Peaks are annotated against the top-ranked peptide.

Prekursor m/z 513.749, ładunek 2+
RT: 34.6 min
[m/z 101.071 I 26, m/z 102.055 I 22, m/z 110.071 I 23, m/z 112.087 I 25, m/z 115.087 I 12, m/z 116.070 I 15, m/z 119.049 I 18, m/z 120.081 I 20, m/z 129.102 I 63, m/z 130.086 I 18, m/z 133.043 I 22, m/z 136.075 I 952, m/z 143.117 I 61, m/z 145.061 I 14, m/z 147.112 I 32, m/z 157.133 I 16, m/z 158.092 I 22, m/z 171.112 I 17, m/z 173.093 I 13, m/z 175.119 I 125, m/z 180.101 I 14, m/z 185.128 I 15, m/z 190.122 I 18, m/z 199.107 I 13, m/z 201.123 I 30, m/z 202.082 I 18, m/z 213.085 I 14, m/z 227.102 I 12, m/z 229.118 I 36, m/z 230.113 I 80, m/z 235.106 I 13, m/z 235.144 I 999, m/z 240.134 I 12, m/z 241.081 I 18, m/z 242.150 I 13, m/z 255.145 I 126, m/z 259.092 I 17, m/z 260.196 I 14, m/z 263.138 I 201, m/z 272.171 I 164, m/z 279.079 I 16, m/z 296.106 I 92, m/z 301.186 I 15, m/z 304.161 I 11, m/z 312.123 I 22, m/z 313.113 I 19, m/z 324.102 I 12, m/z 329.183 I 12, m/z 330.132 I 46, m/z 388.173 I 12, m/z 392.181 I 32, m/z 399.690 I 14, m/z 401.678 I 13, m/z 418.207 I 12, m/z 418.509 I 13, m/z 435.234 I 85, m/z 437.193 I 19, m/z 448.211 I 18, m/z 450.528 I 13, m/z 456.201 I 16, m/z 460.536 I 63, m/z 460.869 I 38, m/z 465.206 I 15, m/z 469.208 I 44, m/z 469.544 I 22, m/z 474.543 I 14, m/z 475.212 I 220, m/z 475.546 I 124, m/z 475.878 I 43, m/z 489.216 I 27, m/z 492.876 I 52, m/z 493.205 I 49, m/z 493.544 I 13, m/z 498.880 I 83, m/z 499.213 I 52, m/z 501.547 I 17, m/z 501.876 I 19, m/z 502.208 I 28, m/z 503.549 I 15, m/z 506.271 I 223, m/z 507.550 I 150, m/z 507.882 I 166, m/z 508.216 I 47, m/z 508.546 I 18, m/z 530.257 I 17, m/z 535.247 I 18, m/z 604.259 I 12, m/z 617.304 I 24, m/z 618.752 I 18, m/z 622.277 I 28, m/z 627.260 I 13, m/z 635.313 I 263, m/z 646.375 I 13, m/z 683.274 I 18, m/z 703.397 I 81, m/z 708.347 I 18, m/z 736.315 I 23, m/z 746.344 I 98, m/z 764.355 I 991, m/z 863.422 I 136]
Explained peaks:
- 175.119: y1 +R
- 272.171: y2 +P
- 435.234: y3 +Y
- 506.271: y4 +A
- 635.313: y5 +E
- 764.355: y6 +E
- 863.422: y7 +V
- 263.138: b2 +YV
- 392.181: b3 +E
- 158.092: y1-NH3
- 255.145: y2-NH3
- 418.207: y3-NH3
- 617.304: y5-H2O
- 746.344: y6-H2O
- 235.144: a2
- 201.123: int. VE-CO
- 229.118: int. VE
- 235.106: int. AY
- 241.081: int. EE-H2O
- 259.092: int. EE
- 330.132: int. EEA
- 102.055: imm(E)
- 112.087: imm(R-NH3)
- 136.075: imm(Y)
Candidate: YVEEAYPR
Match probability: 99%
PTMs: none; Chemical formula: C47H67N11O15; Calculated monoisotopic mass: 1025.4818 Da; Share of listed intensity explained: 65%; Bond coverage: 7 of 7; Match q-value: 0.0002; Order not shown by the fragments: none

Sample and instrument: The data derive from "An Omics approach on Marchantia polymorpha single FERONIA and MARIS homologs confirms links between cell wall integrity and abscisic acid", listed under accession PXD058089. The biological material was derived from Marchantia polymorpha. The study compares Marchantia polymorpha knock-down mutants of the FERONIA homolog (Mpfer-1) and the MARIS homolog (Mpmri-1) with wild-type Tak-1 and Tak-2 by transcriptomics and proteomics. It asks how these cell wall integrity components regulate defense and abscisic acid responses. Conditions of this sample: run type: fraction series; material: thallus with rhizoids; pooled conditions: Tak-1, Tak-2, Mpfer-1, Mpmri-1; extract: strong cation exchange fractionation; fraction: SCX fraction 6. Proteolysis was carried out with trypsin. Spectra from Q Exactive Plus, fragmentation method HCD.